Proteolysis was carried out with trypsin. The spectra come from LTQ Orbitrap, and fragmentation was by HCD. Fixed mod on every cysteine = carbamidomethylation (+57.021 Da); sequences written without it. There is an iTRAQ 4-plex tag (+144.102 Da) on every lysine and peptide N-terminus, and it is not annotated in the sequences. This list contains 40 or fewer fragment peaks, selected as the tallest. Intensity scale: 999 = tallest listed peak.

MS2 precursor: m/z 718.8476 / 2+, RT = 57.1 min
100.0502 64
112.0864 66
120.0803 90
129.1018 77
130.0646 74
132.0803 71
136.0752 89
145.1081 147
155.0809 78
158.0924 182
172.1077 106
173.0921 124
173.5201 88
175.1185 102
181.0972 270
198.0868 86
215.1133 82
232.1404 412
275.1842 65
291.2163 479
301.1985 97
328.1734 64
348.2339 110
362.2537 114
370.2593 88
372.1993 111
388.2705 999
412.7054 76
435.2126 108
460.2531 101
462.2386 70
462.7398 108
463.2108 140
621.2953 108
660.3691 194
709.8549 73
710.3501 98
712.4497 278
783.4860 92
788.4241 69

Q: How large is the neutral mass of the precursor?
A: 1435.681 Da, from (m/z − 1.00728) × 2.

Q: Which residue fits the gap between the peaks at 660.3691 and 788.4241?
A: They sit 128.0550 apart, and that matches glutamine (Q) (residue mass 128.0586).

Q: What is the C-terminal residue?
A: Arginine, R.

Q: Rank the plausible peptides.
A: GTCWQTVIDGR
Certainty: high

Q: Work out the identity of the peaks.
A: immonium R-17 at 112.0864, intact tag at 145.1081, y1-17 at 158.0924, y1 at 175.1185, y2-17 at 215.1133, y2 at 232.1404, a2 at 275.1842, a3 at 435.2126, y4 at 460.2531, b3 at 463.2108, y6 at 660.3691, p-18^2+ at 709.8549, p-17^2+ at 710.3501, y7 at 788.4241

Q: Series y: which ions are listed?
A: y1, y2, y4, y6 and y7.